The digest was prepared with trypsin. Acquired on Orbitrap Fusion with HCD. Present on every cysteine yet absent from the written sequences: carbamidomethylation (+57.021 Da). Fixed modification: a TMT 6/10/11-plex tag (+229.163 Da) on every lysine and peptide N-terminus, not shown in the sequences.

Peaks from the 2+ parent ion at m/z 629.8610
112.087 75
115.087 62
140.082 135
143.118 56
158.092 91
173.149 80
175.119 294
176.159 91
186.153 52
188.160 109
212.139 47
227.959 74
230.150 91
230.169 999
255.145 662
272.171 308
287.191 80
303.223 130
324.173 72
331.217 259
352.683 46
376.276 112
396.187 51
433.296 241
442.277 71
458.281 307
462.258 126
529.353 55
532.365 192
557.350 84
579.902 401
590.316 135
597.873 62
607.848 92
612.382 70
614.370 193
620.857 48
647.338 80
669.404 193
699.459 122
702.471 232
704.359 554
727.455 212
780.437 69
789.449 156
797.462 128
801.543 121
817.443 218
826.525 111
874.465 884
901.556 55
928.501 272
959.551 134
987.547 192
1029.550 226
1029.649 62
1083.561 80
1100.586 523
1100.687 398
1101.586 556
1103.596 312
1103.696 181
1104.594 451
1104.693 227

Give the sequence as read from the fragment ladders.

The precursor ion (m/z 629.8610, charge 2+) has a neutral mass of 1257.707 Da.

y series | from C-terminus | start H2O + H+ (19.018):
y1 175.119: +156.101 = R
y2 272.171: +97.052 = P
y4 442.277: +170.106 = a mass that would fit A + V, or G + L/I
y6 612.382: +170.105 = a mass that would fit A + V, or G + L/I
y7 669.404: +57.022 = G
y8 797.462: +128.058 = Q
y9 928.501: +131.039 = M
Remainder from the last y ion to MH+: 330.21 = T with the terminal +229.16

b ions in order from the N-terminus, measured from a proton (1.007):
b1 331.217: +330.210 = T with the terminal +229.16
b2 462.258: +131.041 = M
b3 590.316: +128.058 = Q
b4 647.338: +57.022 = G
b5 704.359: +57.021 = G
b6 817.443: +113.084 = L/I
b7 874.465: +57.022 = G
b8 987.547: +113.082 = L/I
From the final b ion to the whole peptide (MH+ minus water): 253.16 = a mass that would fit P + R

Assigned peptide TMQGGIGIPR, theoretical mass 1257.707 Da. These steps cannot tell L from I.

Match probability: 99%
Fragment ions:
  175.119 y1
  272.171 y2
  442.277 y4
  612.382 y6
  669.404 y7
  797.462 y8
  928.501 y9
  331.217 b1
  462.258 b2
  590.316 b3
  647.338 b4
  704.359 b5
  817.443 b6
  874.465 b7
  987.547 b8
  158.092 y1-NH3
  255.145 y2-NH3
  780.437 y8-NH3
  303.223 a1
  789.449 a6
  959.551 a8
  620.857 prec-H2O 2+
  112.087 Imm-R-NH3
  230.169 tag ion